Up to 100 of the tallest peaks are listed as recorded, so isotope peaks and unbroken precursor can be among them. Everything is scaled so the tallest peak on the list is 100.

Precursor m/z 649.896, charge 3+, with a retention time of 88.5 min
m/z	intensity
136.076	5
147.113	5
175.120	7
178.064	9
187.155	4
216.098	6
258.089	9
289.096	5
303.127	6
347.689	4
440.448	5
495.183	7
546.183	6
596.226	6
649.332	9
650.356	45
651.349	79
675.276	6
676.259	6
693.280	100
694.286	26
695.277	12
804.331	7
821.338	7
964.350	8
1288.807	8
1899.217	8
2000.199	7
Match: TNSC[Carbamidomethyl]C[Carbamidomethyl]SPC[Carbamidomethyl]C[Carbamidomethyl]QPTC[Carbamidomethyl]C[Carbamidomethyl]R - very high
PTMs: carbamidomethylation on C4, carbamidomethylation on C5, carbamidomethylation on C8, carbamidomethylation on C9, carbamidomethylation on C13 and carbamidomethylation on C14; Molecular formula: C69H114N26O28S6; Matched intensity: 50%; Bonds covered: 7 of 14; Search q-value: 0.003; Measured neutral mass: 1946.666 Da
Annotated peaks: y1 (175.120), b2 (216.098), PC[Carbamidomethyl] internal (258.089), C[Carbamidomethyl]Q internal (289.096), b3 (303.127), y3 (495.183), PC[Carbamidomethyl]C[Carbamidomethyl]Q internal (546.183), y4 (596.226), y5-H2O (675.276), y5-NH3 (676.259), y5 (693.280), y5 M+1 (694.286), y6 (821.338), y7-NH3 (964.350)

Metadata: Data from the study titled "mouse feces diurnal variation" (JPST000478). Organism: Mus musculus. Fecal metaproteome; shotgun LC-MS/MS on a Q Exactive. Sample conditions: material: feces. Digestion protease: trypsin. Instrument | Q Exactive.